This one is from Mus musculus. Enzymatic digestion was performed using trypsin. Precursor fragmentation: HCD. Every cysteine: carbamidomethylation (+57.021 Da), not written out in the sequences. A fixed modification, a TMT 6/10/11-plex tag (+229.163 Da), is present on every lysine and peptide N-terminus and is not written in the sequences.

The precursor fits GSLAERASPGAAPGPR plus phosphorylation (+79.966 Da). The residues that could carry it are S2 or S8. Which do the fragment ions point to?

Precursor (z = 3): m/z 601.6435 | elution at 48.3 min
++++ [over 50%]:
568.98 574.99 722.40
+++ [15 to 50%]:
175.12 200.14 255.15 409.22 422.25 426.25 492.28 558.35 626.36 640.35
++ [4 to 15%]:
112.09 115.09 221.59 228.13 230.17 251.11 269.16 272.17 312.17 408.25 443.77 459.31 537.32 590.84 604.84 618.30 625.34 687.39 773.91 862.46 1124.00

S8 is the modified position, so the peptide reads GSLAERAS(+79.97)PGAAPGPR. On the basis of b6^2 at 422.25, b4 at 558.35 and b5 at 687.39, the site that fits is S8, not S2.

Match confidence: 0.99
Labelled peaks: 568.98 parent-H3PO4^3, 722.40 y8, 422.25 b6^2, 492.28 b8-H3PO4^2, 409.22 y4-NH3, 558.35 b4, 426.25 y4, 255.15 y2-NH3, 640.35 b12-H3PO4^2, 175.12 y1, 862.46 y10-H3PO4, 687.39 b5, 112.09 imm(R-NH3), 625.34 y7, 604.84 b11-H3PO4^2, 272.17 y2, 459.31 a3, 230.17 cleaved tag, 312.17 y3-NH3, 618.30 b10^2